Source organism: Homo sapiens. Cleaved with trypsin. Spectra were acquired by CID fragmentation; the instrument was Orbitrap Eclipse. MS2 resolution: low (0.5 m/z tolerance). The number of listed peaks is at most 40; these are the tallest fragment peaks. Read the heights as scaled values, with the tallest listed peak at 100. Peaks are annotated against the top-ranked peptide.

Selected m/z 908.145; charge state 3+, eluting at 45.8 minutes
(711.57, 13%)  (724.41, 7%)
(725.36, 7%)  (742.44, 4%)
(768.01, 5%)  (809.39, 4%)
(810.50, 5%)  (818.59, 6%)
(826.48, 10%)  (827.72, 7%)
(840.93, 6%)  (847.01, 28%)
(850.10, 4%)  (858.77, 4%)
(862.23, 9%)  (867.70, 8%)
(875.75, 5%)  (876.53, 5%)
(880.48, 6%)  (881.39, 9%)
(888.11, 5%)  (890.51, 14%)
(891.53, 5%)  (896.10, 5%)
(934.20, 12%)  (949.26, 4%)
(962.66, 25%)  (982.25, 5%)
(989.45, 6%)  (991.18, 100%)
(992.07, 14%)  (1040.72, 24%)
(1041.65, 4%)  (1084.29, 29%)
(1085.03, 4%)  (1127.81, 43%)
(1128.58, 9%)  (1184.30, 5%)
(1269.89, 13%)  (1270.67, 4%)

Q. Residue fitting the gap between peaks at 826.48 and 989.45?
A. Gap 162.97: tyrosine (Y), residue mass 163.06.

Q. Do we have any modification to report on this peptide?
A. Yes, list a TMTpro tag on K17.

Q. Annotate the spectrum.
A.
725.36 y7
826.48 y8
989.45 y9
711.57 y10^2+
862.23 y13^2+
934.20 y15^2+
962.66 y16^2+
991.18 y17^2+
1040.72 y18^2+
1084.29 y19^2+
1127.81 y20^2+
1184.30 y21^2+
1269.89 y24^2+
847.01 y24^3+
742.44 b9
867.70 b17^2+
949.26 b18^2+
724.41 b9-18

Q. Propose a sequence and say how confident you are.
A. AIGGGLSSVGGGSSTIK(+304.21)YTTTSSSSR
How sure: confident, 99%

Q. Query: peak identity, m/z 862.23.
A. m/z 862.23 is y13^2+: the last 13 residues (STIKYTTTSSSSR), charge 2+.

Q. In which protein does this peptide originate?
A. Keratin, type II cytoskeletal 6A (KRT6A, P02538), residues 534 to 559; it is shared, with other genes numbering 1.

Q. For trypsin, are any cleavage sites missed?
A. 1 found, after K17.

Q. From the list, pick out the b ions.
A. b9, b17 and b18.